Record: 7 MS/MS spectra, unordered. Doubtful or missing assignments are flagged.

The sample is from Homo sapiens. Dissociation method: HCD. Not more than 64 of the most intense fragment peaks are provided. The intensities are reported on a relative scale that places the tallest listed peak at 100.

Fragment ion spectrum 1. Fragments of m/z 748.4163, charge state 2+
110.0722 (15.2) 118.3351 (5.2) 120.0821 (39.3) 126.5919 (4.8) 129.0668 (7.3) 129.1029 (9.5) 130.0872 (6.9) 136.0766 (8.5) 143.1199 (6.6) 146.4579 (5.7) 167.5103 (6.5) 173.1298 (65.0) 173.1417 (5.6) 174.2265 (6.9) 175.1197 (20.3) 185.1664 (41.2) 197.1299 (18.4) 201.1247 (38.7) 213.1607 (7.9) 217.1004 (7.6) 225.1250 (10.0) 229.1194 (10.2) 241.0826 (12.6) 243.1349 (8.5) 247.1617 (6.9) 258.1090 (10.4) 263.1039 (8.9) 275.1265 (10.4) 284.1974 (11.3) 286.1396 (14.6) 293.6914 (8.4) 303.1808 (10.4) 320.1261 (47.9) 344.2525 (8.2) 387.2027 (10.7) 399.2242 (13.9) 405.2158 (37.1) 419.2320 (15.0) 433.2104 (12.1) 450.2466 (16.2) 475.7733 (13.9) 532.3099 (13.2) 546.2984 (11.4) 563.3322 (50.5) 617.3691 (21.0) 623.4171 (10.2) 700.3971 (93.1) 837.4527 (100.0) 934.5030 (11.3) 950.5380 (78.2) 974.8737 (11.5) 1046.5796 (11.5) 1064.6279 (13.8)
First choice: FDGLILHHLFQR 99%
Molecular formula: C71H106N20O16 | Monoisotopic mass: 1494.8096 Da | Organism: Homo sapiens
Labelled peaks: 110.0722 [H immonium] | 120.0821 [F immonium] | 175.1197 [y1] | 263.1039 [b2] | 275.1265 [HH internal] | 284.1974 [GLI internal] | 286.1396 [DGL internal] | 303.1808 [y2] | 320.1261 [b3] | 399.2242 [DGLI internal] | 405.2158 [a4] | 419.2320 [y6 2+] | 433.2104 [b4] | 450.2466 [y3] | 475.7733 [y7 2+] | 532.3099 [y8 2+] | 546.2984 [b5] | 563.3322 [y4] | 617.3691 [y10 2+] | 700.3971 [y5] | 837.4527 [y6] | 950.5380 [y7] | 1046.5796 [b9]

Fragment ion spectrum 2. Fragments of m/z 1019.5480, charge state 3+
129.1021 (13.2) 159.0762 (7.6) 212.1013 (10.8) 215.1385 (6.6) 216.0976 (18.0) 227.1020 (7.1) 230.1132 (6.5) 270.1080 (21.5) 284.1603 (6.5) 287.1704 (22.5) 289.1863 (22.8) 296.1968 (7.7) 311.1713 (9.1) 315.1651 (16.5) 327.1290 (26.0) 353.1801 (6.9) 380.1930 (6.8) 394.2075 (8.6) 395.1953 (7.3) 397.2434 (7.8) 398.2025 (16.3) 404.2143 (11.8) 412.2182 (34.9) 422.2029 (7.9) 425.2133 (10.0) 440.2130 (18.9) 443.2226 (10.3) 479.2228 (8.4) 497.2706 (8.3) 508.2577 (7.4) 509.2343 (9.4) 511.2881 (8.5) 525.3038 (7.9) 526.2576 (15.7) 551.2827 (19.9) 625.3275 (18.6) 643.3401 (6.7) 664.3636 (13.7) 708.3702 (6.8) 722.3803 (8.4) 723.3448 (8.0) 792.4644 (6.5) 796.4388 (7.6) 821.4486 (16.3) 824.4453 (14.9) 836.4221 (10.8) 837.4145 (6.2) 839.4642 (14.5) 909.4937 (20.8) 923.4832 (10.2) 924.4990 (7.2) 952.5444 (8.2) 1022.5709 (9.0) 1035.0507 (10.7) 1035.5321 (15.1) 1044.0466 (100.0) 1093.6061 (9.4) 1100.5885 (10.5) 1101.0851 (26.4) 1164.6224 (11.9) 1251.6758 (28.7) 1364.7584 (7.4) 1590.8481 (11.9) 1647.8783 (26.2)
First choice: TGGVQTVTLIPGDGIGPEISAAVMKIFDAAK 99%
Molecular formula: C136H226N34O43S | Monoisotopic mass: 3055.6264 Da | Organism: Homo sapiens
Labelled peaks: 129.1021 [y1-H2O] | 159.0762 [b2] | 212.1013 [QT-H2O internal] | 215.1385 [TL internal] | 216.0976 [b3] | 227.1020 [PE internal] | 230.1132 [QT internal] | 270.1080 [PGD internal] | 287.1704 [a4] | 289.1863 [y3] | 315.1651 [b4] | 327.1290 [PGDG internal] | 404.2143 [y4] | 425.2133 [b5-H2O] | 440.2130 [PGDGI internal] | 443.2226 [b5] | 526.2576 [b6-H2O] | 551.2827 [y5] | 625.3275 [b7-H2O] | 643.3401 [b7] | 664.3636 [y6] | 792.4644 [y7] | 824.4453 [y16 2+] | 839.4642 [b9-H2O] | 909.4937 [y18 2+] | 952.5444 [b10-H2O] | 1022.5709 [y9] | 1035.0507 [y21-H2O 2+] | 1035.5321 [y21-NH3 2+] | 1044.0466 [y21 2+] | 1093.6061 [y10] | 1100.5885 [y22 2+] | 1101.0851 [y22 2+ isotope] | 1251.6758 [y12] | 1364.7584 [y13] | 1590.8481 [y15] | 1647.8783 [y16]

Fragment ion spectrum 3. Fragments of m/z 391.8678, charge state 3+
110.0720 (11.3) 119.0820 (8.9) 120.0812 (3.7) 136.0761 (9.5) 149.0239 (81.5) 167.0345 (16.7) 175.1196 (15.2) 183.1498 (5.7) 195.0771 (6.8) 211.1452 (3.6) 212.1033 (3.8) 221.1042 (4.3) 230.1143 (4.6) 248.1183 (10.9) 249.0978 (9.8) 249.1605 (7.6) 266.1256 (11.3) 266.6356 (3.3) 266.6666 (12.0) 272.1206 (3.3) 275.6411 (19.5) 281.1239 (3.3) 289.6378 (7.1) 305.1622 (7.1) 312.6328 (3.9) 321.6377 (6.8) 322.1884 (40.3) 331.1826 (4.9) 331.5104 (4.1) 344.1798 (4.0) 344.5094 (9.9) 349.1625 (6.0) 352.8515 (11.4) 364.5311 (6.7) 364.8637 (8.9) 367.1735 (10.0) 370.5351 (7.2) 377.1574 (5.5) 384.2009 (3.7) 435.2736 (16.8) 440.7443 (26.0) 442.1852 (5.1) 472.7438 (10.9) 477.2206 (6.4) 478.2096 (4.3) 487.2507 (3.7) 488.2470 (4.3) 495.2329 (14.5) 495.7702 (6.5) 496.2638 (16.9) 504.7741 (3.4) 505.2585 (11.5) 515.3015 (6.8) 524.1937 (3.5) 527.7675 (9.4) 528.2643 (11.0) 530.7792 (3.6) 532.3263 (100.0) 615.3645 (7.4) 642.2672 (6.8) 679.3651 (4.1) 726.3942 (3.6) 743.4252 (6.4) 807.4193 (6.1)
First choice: TQHQM(+15.99)PLFR 99%
Molecular formula: C51H80N16O14S | Monoisotopic mass: 1172.5761 Da | Organism: Homo sapiens
Labelled peaks: 110.0720 [H immonium] | 120.0812 [F immonium] | 175.1196 [y1] | 183.1498 [PL-CO internal] | 211.1452 [PL internal] | 212.1033 [b2-H2O] | 230.1143 [b2] | 248.1183 [b4 2+] | 266.1256 [QH internal] | 266.6666 [y4 2+] | 305.1622 [y2-NH3] | 312.6328 [b5-H2O 2+] | 321.6377 [b5 2+] | 322.1884 [y2] | 349.1625 [b3-H2O] | 367.1735 [b3] | 370.5351 [precursor-CH4SO 3+] | 435.2736 [y3] | 440.7443 [y7-CH4SO 2+] | 472.7438 [y7 2+] | 477.2206 [b4-H2O] | 478.2096 [b4-NH3] | 495.2329 [b4] | 515.3015 [y4-NH3] | 528.2643 [y8-NH3 2+] | 532.3263 [y4] | 615.3645 [y5-CH4SO] | 642.2672 [b5] | 679.3651 [y5] | 743.4252 [y6-CH4SO] | 807.4193 [y6]

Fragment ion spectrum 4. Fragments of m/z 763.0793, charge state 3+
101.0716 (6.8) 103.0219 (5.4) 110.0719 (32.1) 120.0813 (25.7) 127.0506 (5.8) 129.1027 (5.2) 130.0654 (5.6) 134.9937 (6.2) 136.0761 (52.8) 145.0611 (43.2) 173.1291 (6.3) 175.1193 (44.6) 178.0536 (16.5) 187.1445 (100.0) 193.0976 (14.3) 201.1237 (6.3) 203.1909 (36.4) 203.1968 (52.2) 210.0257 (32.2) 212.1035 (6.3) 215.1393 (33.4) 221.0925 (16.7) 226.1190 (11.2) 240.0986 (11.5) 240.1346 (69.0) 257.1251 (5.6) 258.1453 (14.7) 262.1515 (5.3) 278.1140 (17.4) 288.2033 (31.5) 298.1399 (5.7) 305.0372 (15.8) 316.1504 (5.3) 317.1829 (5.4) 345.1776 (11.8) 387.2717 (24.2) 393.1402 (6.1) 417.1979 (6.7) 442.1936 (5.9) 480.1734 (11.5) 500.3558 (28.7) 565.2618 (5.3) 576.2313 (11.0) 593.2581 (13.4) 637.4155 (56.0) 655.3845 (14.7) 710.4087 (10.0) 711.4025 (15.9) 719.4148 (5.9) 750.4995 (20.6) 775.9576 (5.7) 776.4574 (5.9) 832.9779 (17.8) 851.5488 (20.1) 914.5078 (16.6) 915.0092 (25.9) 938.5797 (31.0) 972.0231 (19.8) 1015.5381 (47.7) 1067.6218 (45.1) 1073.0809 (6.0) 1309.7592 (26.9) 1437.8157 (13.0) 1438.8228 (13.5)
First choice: RTLSDYNIQKESTLHLVLR via the M+1 peak 50%; RTLSDYNIQ(+0.98)KESTLHLVLR 25%; RTLSDYN(+0.98)IQKESTLHLVLR 10%
Labelled peaks for the leading candidate: 101.0716 [Q immonium] | 110.0719 [H immonium] | 136.0761 [Y immonium] | 175.1193 [y1] | 288.2033 [y2] | 298.1399 [LSD-H2O internal] | 316.1504 [LSD internal] | 345.1776 [KES internal] | 387.2717 [y3] | 393.1402 [DYN internal] | 417.1979 [b7-NH3 2+] | 480.1734 [SDYN internal] | 500.3558 [y4] | 637.4155 [y5] | 750.4995 [y6] | 775.9576 [y13 2+] | 776.4574 [y13 2+ isotope] | 851.5488 [y7] | 915.0092 [y15 2+] | 938.5797 [y8] | 1067.6218 [y9]

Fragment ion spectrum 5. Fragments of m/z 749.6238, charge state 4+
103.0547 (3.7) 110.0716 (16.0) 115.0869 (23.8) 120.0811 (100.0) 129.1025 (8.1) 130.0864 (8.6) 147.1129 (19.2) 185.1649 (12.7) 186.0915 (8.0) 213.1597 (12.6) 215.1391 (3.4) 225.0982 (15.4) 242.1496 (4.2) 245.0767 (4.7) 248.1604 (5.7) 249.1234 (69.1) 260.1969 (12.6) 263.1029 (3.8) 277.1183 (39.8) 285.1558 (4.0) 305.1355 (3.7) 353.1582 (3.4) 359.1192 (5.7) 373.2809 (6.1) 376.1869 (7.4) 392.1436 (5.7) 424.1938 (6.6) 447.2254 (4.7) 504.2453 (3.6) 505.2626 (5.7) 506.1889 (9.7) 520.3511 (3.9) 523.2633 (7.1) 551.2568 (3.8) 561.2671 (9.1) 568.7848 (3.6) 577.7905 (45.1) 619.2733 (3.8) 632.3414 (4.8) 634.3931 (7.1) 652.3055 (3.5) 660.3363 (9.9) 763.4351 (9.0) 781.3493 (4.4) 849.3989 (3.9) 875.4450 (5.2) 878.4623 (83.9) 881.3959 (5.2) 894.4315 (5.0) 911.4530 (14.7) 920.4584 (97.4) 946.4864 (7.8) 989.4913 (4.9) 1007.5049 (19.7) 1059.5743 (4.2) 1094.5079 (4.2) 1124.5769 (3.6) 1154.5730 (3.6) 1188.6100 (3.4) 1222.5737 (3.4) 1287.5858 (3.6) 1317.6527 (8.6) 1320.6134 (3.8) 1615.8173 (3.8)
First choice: (+43.01)-AQIQEMRQKHSQAVEELAEQLEQTK 90%
Molecular formula: C124H207N39O45S | Monoisotopic mass: 2994.4829 Da | Organism: Homo sapiens
Labelled peaks: 110.0716 [H immonium] | 129.1025 [y1-H2O] | 130.0864 [y1-NH3] | 147.1129 [y1] | 225.0982 [b2-H2O] | 248.1604 [y2] | 353.1582 [HSQ internal] | 424.1938 [HSQA internal] | 505.2626 [y4] | 875.4450 [y7] | 911.4530 [y16-H2O 2+] | 920.4584 [y16 2+] | 946.4864 [y8] | 1059.5743 [y9] | 1188.6100 [y10] | 1317.6527 [y11] | 1615.8173 [y14]

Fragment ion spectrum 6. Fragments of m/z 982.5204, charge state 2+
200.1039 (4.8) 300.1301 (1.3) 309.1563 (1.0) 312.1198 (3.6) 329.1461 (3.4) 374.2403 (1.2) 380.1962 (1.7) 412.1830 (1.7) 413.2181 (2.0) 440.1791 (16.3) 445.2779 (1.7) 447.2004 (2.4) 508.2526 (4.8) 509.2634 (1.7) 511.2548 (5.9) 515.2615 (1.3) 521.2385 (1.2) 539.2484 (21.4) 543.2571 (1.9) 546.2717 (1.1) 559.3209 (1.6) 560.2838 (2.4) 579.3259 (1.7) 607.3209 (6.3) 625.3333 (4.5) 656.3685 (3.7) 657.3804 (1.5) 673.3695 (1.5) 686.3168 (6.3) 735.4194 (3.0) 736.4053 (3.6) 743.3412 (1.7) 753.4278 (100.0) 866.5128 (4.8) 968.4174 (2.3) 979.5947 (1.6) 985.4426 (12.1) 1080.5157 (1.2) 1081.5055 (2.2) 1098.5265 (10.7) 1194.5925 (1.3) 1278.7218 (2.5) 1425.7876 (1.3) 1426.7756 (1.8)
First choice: (-17.03)-QEAQVFGNQLIPPNAQVK 99%
Molecular formula: C88H138N24O27 | Monoisotopic mass: 1963.0163 Da | Organism: Homo sapiens
Labelled peaks: 200.1039 [AQ internal] | 300.1301 [GNQ internal] | 309.1563 [PPN internal] | 312.1198 [b3] | 329.1461 [EAQ internal] | 374.2403 [y3] | 380.1962 [PPNA internal] | 412.1830 [a4] | 413.2181 [GNQL internal] | 440.1791 [b4] | 445.2779 [y4] | 447.2004 [FGNQ internal] | 508.2526 [PPNAQ internal] | 511.2548 [a5] | 521.2385 [b5-H2O] | 539.2484 [b5] | 559.3209 [y5] | 607.3209 [PPNAQV internal] | 656.3685 [y6] | 686.3168 [b6] | 736.4053 [y7-NH3] | 743.3412 [b7] | 753.4278 [y7] | 866.5128 [y8] | 968.4174 [b9-NH3] | 979.5947 [y9] | 985.4426 [b9] | 1080.5157 [b10-H2O] | 1081.5055 [b10-NH3] | 1098.5265 [b10] | 1194.5925 [b11-NH3] | 1278.7218 [y12] | 1425.7876 [y13]

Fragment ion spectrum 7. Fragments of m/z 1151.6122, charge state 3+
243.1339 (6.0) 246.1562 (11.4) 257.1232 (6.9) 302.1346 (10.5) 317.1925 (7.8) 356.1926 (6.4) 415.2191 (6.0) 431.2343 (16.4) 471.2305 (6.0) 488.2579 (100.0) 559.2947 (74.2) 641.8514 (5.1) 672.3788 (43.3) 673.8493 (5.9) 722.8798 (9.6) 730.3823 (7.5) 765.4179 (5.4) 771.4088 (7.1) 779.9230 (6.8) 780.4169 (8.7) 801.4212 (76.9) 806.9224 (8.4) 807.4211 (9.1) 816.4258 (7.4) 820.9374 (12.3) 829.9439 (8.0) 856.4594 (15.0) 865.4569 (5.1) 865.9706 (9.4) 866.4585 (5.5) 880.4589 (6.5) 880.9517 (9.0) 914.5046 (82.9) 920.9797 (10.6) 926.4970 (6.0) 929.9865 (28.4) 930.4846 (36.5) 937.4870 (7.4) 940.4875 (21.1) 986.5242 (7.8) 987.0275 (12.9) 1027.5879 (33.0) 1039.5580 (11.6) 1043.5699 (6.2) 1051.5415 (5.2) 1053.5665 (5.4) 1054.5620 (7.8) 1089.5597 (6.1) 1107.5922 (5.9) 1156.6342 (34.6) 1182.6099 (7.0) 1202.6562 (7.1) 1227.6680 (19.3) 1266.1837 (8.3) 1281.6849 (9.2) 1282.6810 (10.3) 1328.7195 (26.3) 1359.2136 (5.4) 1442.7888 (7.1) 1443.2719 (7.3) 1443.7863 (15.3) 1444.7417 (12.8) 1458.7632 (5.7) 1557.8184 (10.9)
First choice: YAERVGAGAPVYMAAVLEYLTAEILELAGNAAR 90%
Molecular formula: C155H246N40O47S | Monoisotopic mass: 3451.7810 Da
Labelled peaks: 243.1339 [LE internal] | 246.1562 [y2] | 257.1232 [NAA internal] | 302.1346 [TAE internal] | 317.1925 [y3] | 356.1926 [LAGN internal] | 415.2191 [LTAE internal] | 431.2343 [y4] | 471.2305 [y5-NH3] | 488.2579 [y5] | 559.2947 [y6] | 672.3788 [y7] | 801.4212 [y8] | 914.5046 [y9] | 1027.5879 [y10] | 1156.6342 [y11] | 1182.6099 [y22-H2O 2+] | 1227.6680 [y12] | 1328.7195 [y13] | 1458.7632 [y29-NH3 2+]